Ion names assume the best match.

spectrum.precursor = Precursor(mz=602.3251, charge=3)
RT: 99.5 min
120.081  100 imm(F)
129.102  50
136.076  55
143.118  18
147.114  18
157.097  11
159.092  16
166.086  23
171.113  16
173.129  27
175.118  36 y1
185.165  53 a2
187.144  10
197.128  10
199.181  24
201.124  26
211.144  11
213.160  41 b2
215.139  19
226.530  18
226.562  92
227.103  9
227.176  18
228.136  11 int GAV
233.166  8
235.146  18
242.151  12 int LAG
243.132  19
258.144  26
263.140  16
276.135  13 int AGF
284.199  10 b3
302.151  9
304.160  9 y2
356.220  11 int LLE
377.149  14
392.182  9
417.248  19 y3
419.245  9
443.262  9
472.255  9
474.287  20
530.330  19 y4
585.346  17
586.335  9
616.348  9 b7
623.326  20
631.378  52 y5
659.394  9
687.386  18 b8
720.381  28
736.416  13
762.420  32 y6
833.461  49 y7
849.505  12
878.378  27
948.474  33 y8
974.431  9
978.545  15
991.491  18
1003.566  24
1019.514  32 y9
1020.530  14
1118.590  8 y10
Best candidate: VLAGFAGAVADAMTLLER
Estimated confidence: very high, 99%
PTMs: none
Formula: C80H133N21O24S
Bond coverage: 13 of 17
Species: Fervidobacterium pennivorans
Stretches of unproven order: V1-L2, G4-G7

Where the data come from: Species of origin: Fervidobacterium pennivorans DSM 9078. Experimental condition: strain: DSM 9078; genome: CP003260. The peptides result from digestion with trypsin. The instrument in this experiment was Orbitrap Exploris 480.